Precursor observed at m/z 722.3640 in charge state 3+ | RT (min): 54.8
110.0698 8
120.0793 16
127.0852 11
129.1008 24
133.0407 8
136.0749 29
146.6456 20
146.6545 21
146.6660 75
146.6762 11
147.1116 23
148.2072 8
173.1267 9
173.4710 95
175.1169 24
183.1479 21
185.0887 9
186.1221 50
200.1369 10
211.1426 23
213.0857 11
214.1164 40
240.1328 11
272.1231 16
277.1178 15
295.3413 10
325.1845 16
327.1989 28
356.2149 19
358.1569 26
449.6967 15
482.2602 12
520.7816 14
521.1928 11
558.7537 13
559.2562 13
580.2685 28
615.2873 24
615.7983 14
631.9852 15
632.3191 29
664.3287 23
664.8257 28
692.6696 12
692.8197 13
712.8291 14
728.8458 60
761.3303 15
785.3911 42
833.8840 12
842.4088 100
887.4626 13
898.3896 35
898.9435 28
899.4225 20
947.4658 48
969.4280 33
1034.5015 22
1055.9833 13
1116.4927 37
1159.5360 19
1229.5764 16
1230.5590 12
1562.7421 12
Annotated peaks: 175.1169 y(1), 356.2149 y(6)++, 664.3287 y(12)++, 728.8458 y(13)++, 785.3911 y(14)++, 842.4088 y(15)++, 898.9435 y(16)++, 947.4658 y(17)++, 631.9852 y(17)+++, 272.1231 b(3), 482.2602 b(5), 833.8840 y(15)-NH3++, 129.1008 a(2), 325.1845 PIN internal, 133.0407 Imm-C(cam), 632.3191 y(17)+++ isotope, 664.8257 y(12)++ isotope
Suggested sequence: VGDPINLEC(+57.02)QAAGEPRPSVR
Confidence: very likely, 90%
Calculated mass: 2164.0695 Da | Error: +0.3 ppm | Bond coverage: 8 of 19 | Observed mass: 2164.070 Da | Order not fixed by the main ion series: V1-D3, C9-E14, P15-V19

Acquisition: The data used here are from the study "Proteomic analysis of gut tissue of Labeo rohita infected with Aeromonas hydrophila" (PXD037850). Source species: Labeo rohita. Recorded for this sample: material: intestine tissue; treatment: vehicle (PBS injection); time: 48 hours post infection. Cleaved with trypsin. Spectra were recorded on Orbitrap Fusion using HCD fragmentation.